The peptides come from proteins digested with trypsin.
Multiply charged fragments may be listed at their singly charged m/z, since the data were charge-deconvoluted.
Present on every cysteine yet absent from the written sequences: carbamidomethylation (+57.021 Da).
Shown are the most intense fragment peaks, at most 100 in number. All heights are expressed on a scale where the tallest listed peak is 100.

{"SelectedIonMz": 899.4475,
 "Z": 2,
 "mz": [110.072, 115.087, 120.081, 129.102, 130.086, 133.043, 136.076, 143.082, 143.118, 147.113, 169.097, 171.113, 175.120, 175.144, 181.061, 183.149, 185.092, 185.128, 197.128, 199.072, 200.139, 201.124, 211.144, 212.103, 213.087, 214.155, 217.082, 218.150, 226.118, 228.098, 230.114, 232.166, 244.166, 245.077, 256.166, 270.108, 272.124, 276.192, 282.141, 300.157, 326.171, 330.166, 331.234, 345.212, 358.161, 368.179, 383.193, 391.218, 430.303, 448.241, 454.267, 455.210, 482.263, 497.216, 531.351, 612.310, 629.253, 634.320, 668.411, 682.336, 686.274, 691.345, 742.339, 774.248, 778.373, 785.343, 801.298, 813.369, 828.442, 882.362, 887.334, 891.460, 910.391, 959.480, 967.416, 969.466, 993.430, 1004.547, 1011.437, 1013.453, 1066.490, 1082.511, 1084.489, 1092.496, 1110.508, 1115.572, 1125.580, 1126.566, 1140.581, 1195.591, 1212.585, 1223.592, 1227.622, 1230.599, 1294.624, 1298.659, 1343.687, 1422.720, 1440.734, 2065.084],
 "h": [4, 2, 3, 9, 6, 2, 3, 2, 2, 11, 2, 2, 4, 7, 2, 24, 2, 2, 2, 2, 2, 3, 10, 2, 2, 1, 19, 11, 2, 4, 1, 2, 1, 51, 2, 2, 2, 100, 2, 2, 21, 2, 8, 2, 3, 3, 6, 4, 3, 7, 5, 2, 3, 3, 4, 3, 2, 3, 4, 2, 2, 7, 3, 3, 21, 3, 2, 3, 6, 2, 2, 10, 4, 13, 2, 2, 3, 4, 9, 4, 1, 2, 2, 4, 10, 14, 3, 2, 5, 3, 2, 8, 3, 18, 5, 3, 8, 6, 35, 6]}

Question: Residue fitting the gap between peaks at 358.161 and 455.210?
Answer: The gap is 97.049, which matches proline (P), residue mass 97.053.

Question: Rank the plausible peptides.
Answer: DEIPLDGVMCHTVLAK
Match confidence: 0.99

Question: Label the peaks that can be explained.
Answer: {"imm H": 110.072, "y1-H2O": 129.102, "y1-NH3": 130.086, "imm C(cam)": 133.043, "y1": 147.113, "y2-H2O": 200.139, "y2-NH3": 201.124, "a2": 217.082, "y2": 218.150, "b2": 245.077, "internal-DGV": 272.124, "internal-PLD": 326.171, "a3": 330.166, "y3": 331.234, "b3": 358.161, "internal-PLDG": 383.193, "y4": 430.303, "b4": 455.210, "internal-PLDGV": 482.263, "y5": 531.351, "y6": 668.411, "y7": 828.442, "y8": 959.480, "y10": 1115.572, "y11-H2O": 1212.585, "y11": 1230.599, "y12": 1343.687, "y13-H2O": 1422.720, "y13": 1440.734}